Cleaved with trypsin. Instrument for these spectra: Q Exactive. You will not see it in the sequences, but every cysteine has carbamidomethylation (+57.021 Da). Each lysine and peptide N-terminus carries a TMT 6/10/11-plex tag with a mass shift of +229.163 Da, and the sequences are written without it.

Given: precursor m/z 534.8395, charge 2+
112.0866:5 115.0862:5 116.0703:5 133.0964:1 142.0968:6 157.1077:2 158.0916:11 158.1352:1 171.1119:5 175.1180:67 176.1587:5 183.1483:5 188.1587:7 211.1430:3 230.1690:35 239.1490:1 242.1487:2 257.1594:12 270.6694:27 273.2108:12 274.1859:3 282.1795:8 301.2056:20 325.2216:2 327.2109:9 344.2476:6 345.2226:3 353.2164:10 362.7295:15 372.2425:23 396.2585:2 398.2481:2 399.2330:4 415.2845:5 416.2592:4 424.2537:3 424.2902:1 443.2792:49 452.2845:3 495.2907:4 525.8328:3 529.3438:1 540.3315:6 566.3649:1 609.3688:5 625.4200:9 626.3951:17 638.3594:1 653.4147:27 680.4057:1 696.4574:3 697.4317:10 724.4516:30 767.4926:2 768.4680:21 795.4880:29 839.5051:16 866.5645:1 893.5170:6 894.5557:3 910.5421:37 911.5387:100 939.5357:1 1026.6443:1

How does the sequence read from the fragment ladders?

For the precursor at m/z 534.8395 in charge state 2+, the neutral mass is 1067.664 Da.

Beginning at water plus a proton (19.018), read the y ions from the C-terminus:
y1 175.1180: +156.1002 = R
y2 274.1859: +99.0679 = V
y3 345.2226: +71.0367 = A
y4 416.2592: +71.0366 = A
y5 529.3438: +113.0846 = L/I
y6 626.3951: +97.0513 = P
y7 697.4317: +71.0366 = A
y8 768.4680: +71.0363 = A
Step from the last y ion to MH+: 300.20 = A with the terminal +229.16

In the b series, reading runs from the N-terminus and begins at a proton (1.007):
b1 301.2056: +300.1983 = A with the terminal +229.16
b2 372.2425: +71.0369 = A
b3 443.2792: +71.0367 = A
b4 540.3315: +97.0523 = P
b5 653.4147: +113.0832 = L/I
b6 724.4516: +71.0369 = A
b7 795.4880: +71.0364 = A
b8 894.5557: +99.0677 = V
End of the b ladder to MH+ - H2O: 156.11 = R

The sequence assigned to this spectrum is AAAPIAAVR, and its computed mass is 1067.665 Da. Caveat: nothing in these steps tells L from I.

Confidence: 99%
Identified fragments:
- 112.0866: imm R-NH3
- 157.1077: y1-H2O+
- 158.0916: y1-NH3+
- 171.1119: AV internal
- 175.1180: y1+
- 183.1483: PI-CO internal
- 211.1430: PI internal
- 230.1690: tag ion
- 242.1487: AAV internal
- 257.1594: y2-NH3+
- 273.2108: a1+
- 274.1859: y2+
- 282.1795: API internal
- 301.2056: b1+
- 327.2109: y3-H2O+
- 344.2476: a2+
- 345.2226: y3+
- 353.2164: AAPI internal
- 372.2425: b2+
- 398.2481: y4-H2O+
- 399.2330: y4-NH3+
- 415.2845: a3+
- 416.2592: y4+
- 443.2792: b3+
- 452.2845: PIAAV internal
- 525.8328: precursor-H2O++
- 529.3438: y5+
- 540.3315: b4+
- 609.3688: y6-NH3+
- 625.4200: a5+
- 626.3951: y6+
- 653.4147: b5+
- 680.4057: y7-NH3+
- 696.4574: a6+
- 697.4317: y7+
- 724.4516: b6+
- 767.4926: a7+
- 768.4680: y8+
- 795.4880: b7+
- 866.5645: a8+
- 894.5557: b8+